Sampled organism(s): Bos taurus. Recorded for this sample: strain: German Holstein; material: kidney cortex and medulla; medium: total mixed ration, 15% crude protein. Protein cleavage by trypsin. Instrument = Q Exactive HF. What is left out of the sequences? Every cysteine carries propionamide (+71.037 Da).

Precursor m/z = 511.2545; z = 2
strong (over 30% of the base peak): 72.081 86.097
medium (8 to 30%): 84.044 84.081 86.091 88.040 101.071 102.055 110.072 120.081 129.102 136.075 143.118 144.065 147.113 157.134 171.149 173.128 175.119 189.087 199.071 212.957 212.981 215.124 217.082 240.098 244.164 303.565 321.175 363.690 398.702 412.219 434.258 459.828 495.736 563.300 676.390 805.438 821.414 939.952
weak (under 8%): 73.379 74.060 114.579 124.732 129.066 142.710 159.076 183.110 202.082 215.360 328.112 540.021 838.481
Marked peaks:
- 147.113: y1 +K
- 321.175: y3 +SS
- 434.258: y4 +L
- 563.300: y5 +E
- 676.390: y6 +L
- 805.438: y7 +E
- 217.082: b2 +DT
- 129.102: y1-H2O
- 199.071: b2-H2O
- 328.112: b3-H2O
- 88.040: a1
- 189.087: a2
- 74.060: T immonium
- 84.044: E-H2O immonium
- 84.081: K-NH3 immonium
- 86.097: L/I immonium
- 102.055: E immonium
Peptide: DTELELSSK
Match confidence: 0.99
Modifications: none | Molecular formula: C42H72N10O19 | Calculated monoisotopic mass: 1020.4975 Da | Intensity explained: 44% | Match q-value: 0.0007 | Neutral mass: 1020.494 Da